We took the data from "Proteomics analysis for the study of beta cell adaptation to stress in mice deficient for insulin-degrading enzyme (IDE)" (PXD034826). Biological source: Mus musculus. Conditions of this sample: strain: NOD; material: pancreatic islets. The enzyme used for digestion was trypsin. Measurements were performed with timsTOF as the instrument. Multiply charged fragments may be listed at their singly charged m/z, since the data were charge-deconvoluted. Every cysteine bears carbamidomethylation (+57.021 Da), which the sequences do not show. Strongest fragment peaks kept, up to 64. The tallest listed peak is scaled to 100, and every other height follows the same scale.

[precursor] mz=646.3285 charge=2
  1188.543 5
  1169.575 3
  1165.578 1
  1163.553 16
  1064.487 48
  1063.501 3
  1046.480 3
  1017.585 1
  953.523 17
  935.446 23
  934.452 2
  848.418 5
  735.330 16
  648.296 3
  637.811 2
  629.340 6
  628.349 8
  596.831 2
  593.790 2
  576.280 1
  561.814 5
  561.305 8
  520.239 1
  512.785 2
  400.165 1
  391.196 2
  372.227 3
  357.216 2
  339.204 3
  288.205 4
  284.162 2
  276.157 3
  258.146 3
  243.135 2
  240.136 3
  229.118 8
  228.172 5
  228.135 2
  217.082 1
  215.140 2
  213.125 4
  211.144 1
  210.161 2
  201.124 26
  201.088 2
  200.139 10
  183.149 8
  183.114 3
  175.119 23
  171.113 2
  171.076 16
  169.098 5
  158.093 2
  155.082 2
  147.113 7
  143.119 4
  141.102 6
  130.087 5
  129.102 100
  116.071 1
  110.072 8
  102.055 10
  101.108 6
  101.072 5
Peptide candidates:
1. KVESLSQESER: firm, 99%
Modifications: none; Precursor error: +0.7 ppm; Cleavages seen: 9 of 10; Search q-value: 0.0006; Protein match: Charged multivesicular body protein 7 (Chmp7, Q8R1T1); Location: 254-264
Assigned peaks: 101.072 is Q immonium, 101.108 is a1, 102.055 is E immonium, 158.093 is y1-NH3, 175.119 is y1, 210.161 is b2-H2O, 211.144 is b2-NH3, 228.172 is b2, 339.204 is b3-H2O, 357.216 is b3, 391.196 is y3, 520.239 is y4, 637.811 is p-NH3++, 648.296 is y5, 735.330 is y6, 848.418 is y7, 935.446 is y8, 1046.480 is y9-H2O, 1064.487 is y9, 1163.553 is y10